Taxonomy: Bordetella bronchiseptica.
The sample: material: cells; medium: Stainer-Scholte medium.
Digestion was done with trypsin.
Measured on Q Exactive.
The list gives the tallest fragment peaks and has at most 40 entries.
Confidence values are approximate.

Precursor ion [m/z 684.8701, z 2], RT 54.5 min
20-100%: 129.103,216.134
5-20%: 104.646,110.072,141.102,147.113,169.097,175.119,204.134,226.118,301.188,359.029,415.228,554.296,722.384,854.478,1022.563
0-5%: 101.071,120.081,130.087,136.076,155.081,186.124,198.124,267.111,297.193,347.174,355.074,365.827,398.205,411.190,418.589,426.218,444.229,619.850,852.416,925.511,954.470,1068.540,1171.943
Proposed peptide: MSKPAPAGTLNPGK (prob. 0.99)
PTMs: none | Chemical formula: C59H101N17O18S | Monoisotopic mass: 1367.7231 Da | Precursor mass error: +1.8 ppm | Bonds covered: 7 of 13 | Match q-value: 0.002 | From protein: Valine--tRNA ligase (valS, Q7WHM6) | Protein positions: 394-407 | Species: Bordetella bronchiseptica | Measured neutral mass: 1367.726 Da | Specificity: one end was not made by the enzyme | Residues whose order the peaks leave open: M1-K3, P6-L10
Peak annotations:
m/z 129.103: y1-H2O
m/z 130.087: y1-NH3
m/z 147.113: y1
m/z 186.124: y2-H2O
m/z 204.134: y2
m/z 226.118: int(PAG)
m/z 297.193: int(KPA)
m/z 301.188: y3
m/z 347.174: b3
m/z 398.205: y4-NH3
m/z 415.228: y4
m/z 426.218: b4-H2O
m/z 444.229: b4
m/z 554.296: int(PAGTLN)
m/z 854.478: y9
m/z 925.511: y10
m/z 1022.563: y11
m/z 1068.540: b11